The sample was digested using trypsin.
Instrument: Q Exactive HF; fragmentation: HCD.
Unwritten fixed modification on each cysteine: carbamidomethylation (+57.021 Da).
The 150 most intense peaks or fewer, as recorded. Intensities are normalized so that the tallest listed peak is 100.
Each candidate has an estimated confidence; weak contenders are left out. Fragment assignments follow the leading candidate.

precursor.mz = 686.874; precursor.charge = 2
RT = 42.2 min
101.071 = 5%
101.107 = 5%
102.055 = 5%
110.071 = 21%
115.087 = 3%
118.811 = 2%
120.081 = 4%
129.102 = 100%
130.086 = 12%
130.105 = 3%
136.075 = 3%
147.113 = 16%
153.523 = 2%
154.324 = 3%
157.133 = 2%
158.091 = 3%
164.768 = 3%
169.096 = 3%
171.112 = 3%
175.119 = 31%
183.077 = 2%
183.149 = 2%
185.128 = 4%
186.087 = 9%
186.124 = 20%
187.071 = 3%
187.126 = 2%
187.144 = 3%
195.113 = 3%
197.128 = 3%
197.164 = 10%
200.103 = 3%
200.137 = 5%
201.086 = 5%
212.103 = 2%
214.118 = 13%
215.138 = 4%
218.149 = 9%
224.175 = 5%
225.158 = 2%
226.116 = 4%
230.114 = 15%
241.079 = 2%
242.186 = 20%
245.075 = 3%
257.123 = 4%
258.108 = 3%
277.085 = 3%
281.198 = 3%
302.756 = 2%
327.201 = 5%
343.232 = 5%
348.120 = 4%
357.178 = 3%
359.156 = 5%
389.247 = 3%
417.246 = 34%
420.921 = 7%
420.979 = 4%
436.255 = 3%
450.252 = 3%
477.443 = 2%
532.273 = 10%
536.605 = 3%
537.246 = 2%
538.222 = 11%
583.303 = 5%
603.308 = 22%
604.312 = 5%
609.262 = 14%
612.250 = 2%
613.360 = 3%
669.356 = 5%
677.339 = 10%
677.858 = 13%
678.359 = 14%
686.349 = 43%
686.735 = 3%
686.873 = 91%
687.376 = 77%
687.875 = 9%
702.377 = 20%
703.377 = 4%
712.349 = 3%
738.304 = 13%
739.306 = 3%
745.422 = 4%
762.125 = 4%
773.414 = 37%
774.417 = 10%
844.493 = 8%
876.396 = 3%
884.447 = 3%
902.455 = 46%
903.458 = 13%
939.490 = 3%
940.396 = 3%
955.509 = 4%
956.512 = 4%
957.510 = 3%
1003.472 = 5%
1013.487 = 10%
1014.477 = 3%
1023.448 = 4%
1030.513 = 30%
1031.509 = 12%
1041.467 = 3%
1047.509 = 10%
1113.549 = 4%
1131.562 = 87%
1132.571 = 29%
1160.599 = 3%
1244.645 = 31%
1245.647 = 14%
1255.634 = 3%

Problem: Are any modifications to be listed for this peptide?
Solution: No, nothing to report.

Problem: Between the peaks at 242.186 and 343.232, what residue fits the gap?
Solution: Observed 101.046, residue mass 101.048, matched to threonine (T).

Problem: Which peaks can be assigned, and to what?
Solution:
mz,ion
175.119,y1 +R
417.246,y3 +LE
532.273,y4 +D
603.308,y5 +A
702.377,y6 +V
773.414,y7 +A
902.455,y8 +E
1030.513,y9 +Q
1131.562,y10 +T
1244.645,y11 +L
242.186,b2 +KL
343.232,b3 +T
158.091,y1-17
884.447,y8-18
1013.487,y9-17
1113.549,y10-18
224.175,b2-18
225.158,b2-17
583.303,b5-17
101.107,a1
678.359,precursor-17(2+)
686.873,precursor(2+)
171.112,int AV
183.077,int EA-18
187.071,int AD
187.144,int LT-28
197.128,int LT-18
201.086,int EA
212.103,int TQ-18
215.138,int LT
230.114,int TQ
258.108,int QE
357.178,int AVAD
359.156,int TQE
101.071,Imm-Q
102.055,Imm-E
604.312,y5 iso1
687.376,precursor(2+) iso1
687.875,precursor(2+) iso2
703.377,y6 iso1
774.417,y7 iso1
903.458,y8 iso1
1031.509,y9 iso1
1132.571,y10 iso1
1245.647,y11 iso1

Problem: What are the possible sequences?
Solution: KLTQEAVADLER
Assignment confidence: confident, 99%

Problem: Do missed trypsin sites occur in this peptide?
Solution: Total missed: 1 (after K1).

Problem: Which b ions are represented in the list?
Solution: b2 and b3.

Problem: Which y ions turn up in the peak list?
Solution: y1, y3, y4, y5, y6, y7, y8, y9, y10 and y11.

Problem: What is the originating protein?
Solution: Myosin heavy chain, muscle (Mhc, P05661), residues 1059 to 1070 (other genes whose proteins hold it: 2).